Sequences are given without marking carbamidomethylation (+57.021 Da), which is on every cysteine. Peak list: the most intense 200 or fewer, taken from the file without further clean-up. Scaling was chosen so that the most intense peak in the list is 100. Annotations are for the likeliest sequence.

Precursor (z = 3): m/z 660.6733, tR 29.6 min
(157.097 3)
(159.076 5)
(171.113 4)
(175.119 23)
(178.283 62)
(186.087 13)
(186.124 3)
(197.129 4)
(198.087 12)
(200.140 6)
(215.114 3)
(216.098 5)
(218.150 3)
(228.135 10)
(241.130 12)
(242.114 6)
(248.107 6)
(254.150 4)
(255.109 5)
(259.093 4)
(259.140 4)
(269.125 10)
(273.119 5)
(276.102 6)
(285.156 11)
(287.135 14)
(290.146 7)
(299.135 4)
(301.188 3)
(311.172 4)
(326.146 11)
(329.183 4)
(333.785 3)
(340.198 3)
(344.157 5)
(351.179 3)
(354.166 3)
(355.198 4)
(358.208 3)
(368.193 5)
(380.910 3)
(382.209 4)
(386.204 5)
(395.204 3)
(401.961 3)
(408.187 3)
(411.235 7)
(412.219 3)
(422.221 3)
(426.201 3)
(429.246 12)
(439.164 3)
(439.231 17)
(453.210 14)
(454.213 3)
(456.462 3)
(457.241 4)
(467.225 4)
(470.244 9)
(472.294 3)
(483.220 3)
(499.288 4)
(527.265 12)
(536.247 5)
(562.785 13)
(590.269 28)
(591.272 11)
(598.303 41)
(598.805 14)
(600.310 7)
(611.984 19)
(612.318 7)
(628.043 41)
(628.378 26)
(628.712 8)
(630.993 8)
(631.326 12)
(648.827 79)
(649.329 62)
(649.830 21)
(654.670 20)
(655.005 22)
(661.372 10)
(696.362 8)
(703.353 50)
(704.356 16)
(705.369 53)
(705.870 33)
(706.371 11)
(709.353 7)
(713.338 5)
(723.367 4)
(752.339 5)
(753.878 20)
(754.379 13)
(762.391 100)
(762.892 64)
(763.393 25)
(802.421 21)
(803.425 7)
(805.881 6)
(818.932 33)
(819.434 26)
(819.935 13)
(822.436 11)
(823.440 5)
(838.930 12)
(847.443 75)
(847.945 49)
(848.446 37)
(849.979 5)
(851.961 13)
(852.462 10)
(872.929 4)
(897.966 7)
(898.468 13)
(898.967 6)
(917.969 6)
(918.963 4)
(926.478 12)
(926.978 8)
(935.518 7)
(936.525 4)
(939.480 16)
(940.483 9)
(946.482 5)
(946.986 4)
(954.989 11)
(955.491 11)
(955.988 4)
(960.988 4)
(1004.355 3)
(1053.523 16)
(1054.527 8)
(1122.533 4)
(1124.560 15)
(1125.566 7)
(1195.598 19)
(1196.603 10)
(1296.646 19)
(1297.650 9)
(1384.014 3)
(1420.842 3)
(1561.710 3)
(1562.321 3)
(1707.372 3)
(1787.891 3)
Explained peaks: 175.119 (y1 +R), 290.146 (y2 +D), 453.210 (y3 +Y), 590.269 (y4 +H), 703.353 (y5 +I), 802.421 (y6 +V), 939.480 (y7 +H), 470.244 (y7²⁺), 1053.523 (y8 +N), 527.265 (y8²⁺), 1124.560 (y9 +A), 562.785 (y9²⁺), 1195.598 (y10 +A), 598.303 (y10²⁺), 1296.646 (y11 +T), 648.827 (y11²⁺), 705.369 (y12²⁺ +L), 762.391 (y13²⁺ +N), 818.932 (y14²⁺ +L), 847.443 (y15²⁺ +G), 897.966 (y16²⁺ +T), 926.478 (y17²⁺ +G), 954.989 (y18²⁺ +G), 186.087 (b3 +AGG), 287.135 (b4 +T), 344.157 (b5 +G), 457.241 (b6 +L), 273.119 (y2-NH3), 696.362 (y12-H2O²⁺), 753.878 (y13-NH3²⁺), 838.930 (y15-NH3²⁺), 917.969 (y17-NH3²⁺), 946.482 (y18-NH3²⁺), 269.125 (b4-H2O), 326.146 (b5-H2O), 439.231 (b6-H2O), 1787.891 (b18-H2O), 259.140 (a4), 429.246 (a6), 654.670 (precursor-H2O³⁺), 159.076 (int. GT), 171.113 (int. GL), 198.087 (int. GGT-H2O), 200.140 (int. LN-CO), 216.098 (int. GGT), 228.135 (int. LN), 285.156 (int. GLN), 311.172 (int. NLT-H2O), 329.183 (int. NLT), 351.179 (int. NHV), 386.204 (int. TGLN), 454.213 (y3 iso1), 591.272 (y4 iso1), 598.805 (y10²⁺ iso1), 649.329 (y11²⁺ iso1), 649.830 (y11²⁺ iso2), 655.005 (precursor-H2O³⁺ iso1), 704.356 (y5 iso1), 705.870 (y12²⁺ iso1), 706.371 (y12²⁺ iso2), 754.379 (y13-NH3²⁺ iso1), 762.892 (y13²⁺ iso1), 763.393 (y13²⁺ iso2), 803.425 (y6 iso1), 819.434 (y14²⁺ iso1), 819.935 (y14²⁺ iso2), 847.945 (y15²⁺ iso1), 848.446 (y15²⁺ iso2), 898.468 (y16²⁺ iso1), 898.967 (y16²⁺ iso2), 926.978 (y17²⁺ iso1), 940.483 (y7 iso1), 946.986 (y18-NH3²⁺ iso1), 955.491 (y18²⁺ iso1), 955.988 (y18²⁺ iso2), 1054.527 (y8 iso1), 1125.566 (y9 iso1), 1196.603 (y10 iso1), 1297.650 (y11 iso1)
Top hit: AGGTGLNLTAANHVIHYDR [99%]
Calculated mass: 1978.9973 Da; Precursor mass error: +0.4 ppm; Intensity explained: 76%; Observed mass: 1978.998 Da; Order taken from the database: none

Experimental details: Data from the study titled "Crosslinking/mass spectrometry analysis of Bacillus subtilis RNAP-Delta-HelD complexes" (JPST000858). Digested with trypsin. The spectra were recorded on Orbitrap Fusion Lumos.